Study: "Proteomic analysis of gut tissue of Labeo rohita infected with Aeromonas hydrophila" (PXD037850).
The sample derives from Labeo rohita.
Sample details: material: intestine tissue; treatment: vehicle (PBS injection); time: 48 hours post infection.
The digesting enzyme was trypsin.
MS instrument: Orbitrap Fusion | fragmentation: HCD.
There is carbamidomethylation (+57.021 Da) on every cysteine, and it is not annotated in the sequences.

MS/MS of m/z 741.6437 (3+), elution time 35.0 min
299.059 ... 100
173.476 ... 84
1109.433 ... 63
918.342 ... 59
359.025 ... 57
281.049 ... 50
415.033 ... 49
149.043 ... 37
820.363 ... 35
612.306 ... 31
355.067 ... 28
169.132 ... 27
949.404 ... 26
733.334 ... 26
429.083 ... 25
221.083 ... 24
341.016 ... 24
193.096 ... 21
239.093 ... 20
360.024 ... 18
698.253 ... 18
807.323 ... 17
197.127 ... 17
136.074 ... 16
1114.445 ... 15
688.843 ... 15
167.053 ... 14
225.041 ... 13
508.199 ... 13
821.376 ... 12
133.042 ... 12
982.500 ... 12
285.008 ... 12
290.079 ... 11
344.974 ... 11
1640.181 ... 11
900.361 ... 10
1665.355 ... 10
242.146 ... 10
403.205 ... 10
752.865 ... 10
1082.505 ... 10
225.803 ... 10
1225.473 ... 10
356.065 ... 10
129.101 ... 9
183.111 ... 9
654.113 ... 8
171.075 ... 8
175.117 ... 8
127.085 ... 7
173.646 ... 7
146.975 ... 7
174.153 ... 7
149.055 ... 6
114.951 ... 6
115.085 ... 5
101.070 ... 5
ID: GYSGAHCGQPVCESGCLNGGR, probability 90%
Explained intensity: 23%
Source protein: Fibrillin-1 (ROHU_027527, A0A498M6Z5)
Protein positions: 263-283
Protein's organism: Labeo rohita
Annotation:
y1 175.117
y7 733.334
y8 820.363
y9 949.404
y10 1109.433
b9 918.342
b10^2+ 508.199
a2 193.096
imm. Q 101.070
imm. C(cam) 133.042
imm. Y 136.074